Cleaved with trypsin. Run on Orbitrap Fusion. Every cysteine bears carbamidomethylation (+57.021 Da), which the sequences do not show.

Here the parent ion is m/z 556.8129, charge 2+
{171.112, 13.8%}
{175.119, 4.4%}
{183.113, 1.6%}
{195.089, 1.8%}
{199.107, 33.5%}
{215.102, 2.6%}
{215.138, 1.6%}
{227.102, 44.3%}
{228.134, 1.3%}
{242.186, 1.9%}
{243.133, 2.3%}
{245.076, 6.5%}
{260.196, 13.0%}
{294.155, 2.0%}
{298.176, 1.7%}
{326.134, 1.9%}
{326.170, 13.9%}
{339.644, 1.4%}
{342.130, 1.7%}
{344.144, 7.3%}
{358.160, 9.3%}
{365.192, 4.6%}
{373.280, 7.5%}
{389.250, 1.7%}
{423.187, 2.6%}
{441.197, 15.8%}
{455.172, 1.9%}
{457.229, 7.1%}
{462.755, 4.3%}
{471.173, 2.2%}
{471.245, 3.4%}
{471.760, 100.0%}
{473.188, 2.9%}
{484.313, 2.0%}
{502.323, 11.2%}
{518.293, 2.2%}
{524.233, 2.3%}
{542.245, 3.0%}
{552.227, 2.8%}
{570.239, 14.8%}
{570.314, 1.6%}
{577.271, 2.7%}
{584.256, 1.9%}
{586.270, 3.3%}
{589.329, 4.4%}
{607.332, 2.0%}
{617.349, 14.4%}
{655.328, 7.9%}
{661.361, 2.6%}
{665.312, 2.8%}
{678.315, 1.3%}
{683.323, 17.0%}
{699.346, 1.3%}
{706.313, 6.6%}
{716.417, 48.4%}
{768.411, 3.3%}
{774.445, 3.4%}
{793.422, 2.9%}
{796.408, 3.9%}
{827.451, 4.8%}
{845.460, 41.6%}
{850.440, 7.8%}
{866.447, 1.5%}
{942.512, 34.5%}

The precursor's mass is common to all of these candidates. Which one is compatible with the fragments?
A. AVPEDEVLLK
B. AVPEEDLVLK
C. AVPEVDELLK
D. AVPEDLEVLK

The answer is C. For the b and y ions, the match counts are 7 for A, 6 for B, 9 for C and 6 for D.

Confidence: very high, 99%
Identified fragments: 171.112 [b(2)], 199.107 [int(PE-CO)], 215.102 [int(VD)], 215.138 [int(EL-CO)], 227.102 [int(PE)], 242.186 [y(2)-H2O], 243.133 [int(EL)], 245.076 [int(DE)], 260.196 [y(2)], 326.134 [int(EVD-H2O)], 326.170 [int(VPE)], 344.144 [int(EVD)], 358.160 [int(DEL)], 373.280 [y(3)], 441.197 [int(PEVD)], 457.229 [int(VDEL)], 462.755 [y(8)-H2O^2], 471.245 [int(DELL)], 471.760 [y(8)^2], 473.188 [int(EVDE)], 484.313 [y(4)-H2O], 502.323 [y(4)], 570.239 [int(PEVDE)], 617.349 [y(5)], 683.323 [int(PEVDEL)], 716.417 [y(6)], 827.451 [y(7)-H2O], 845.460 [y(7)], 942.512 [y(8)]